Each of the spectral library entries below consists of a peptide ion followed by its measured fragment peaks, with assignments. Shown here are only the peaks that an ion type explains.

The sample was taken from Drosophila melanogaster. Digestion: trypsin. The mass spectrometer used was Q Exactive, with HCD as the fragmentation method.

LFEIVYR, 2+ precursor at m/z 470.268
> mass:72.081 | ab:170 | ann:Imm-V
> mass:84.045 | ab:53 | ann:Imm-E-H2O
> mass:86.097 | ab:1000 | ann:Imm-L/I
> mass:102.055 | ab:41 | ann:Imm-E
> mass:120.081 | ab:862 | ann:Imm-F
> mass:136.075 | ab:188 | ann:Imm-Y
> mass:158.092 | ab:36 | ann:y1-NH3+
> mass:175.119 | ab:230 | ann:y1+
> mass:215.138 | ab:52 | ann:int EI-CO
> mass:233.164 | ab:550 | ann:a2+
> mass:243.133 | ab:47 | ann:int EI
> mass:249.123 | ab:54 | ann:int FE-CO
> mass:261.159 | ab:151 | ann:b2+
> mass:277.117 | ab:76 | ann:int FE
> mass:321.155 | ab:100 | ann:y2-NH3+
> mass:338.182 | ab:73 | ann:y2+
> mass:390.201 | ab:48 | ann:b3+
> mass:420.223 | ab:38 | ann:y3-NH3+
> mass:437.249 | ab:125 | ann:y3+
> mass:550.333 | ab:243 | ann:y4+
> mass:661.366 | ab:46 | ann:y5-H2O+
> mass:679.375 | ab:421 | ann:y5+
> mass:826.443 | ab:89 | ann:y6+
How sure: 99%

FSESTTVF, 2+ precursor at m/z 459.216
> mass:72.081 | ab:578 | ann:Imm-V
> mass:74.061 | ab:47 | ann:Imm-T
> mass:102.055 | ab:22 | ann:Imm-E
> mass:120.081 | ab:1000 | ann:Imm-F
> mass:166.086 | ab:768 | ann:y1+
> mass:173.128 | ab:23 | ann:int TV-CO
> mass:199.071 | ab:32 | ann:int SE-H2O
> mass:201.123 | ab:22 | ann:int TV
> mass:207.112 | ab:30 | ann:a2+
> mass:217.080 | ab:62 | ann:int SE
> mass:217.101 | ab:26 | ann:b2-H2O+
> mass:235.108 | ab:39 | ann:b2+
> mass:265.155 | ab:41 | ann:y2+
> mass:286.103 | ab:27 | ann:int SES-H2O
> mass:304.113 | ab:26 | ann:int SES
> mass:346.139 | ab:56 | ann:b3-H2O+
> mass:451.179 | ab:24 | ann:b4+
How sure: 95%

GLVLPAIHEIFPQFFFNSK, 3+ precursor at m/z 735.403
> mass:171.113 | ab:553 | ann:b2+
> mass:270.181 | ab:1000 | ann:b3+
> mass:282.182 | ab:232 | ann:int LPA
> mass:348.188 | ab:280 | ann:y3+
> mass:419.239 | ab:162 | ann:int PAIH
> mass:495.257 | ab:313 | ann:y4+
> mass:507.756 | ab:232 | ann:y8++
> mass:548.283 | ab:434 | ann:int PAIHE
> mass:642.326 | ab:226 | ann:y5+
> mass:661.367 | ab:434 | ann:int PAIHEI
> mass:716.397 | ab:215 | ann:y18+++
> mass:789.391 | ab:242 | ann:y6+
> mass:1014.510 | ab:701 | ann:y8+
> mass:1161.562 | ab:356 | ann:y9+
How sure: 99%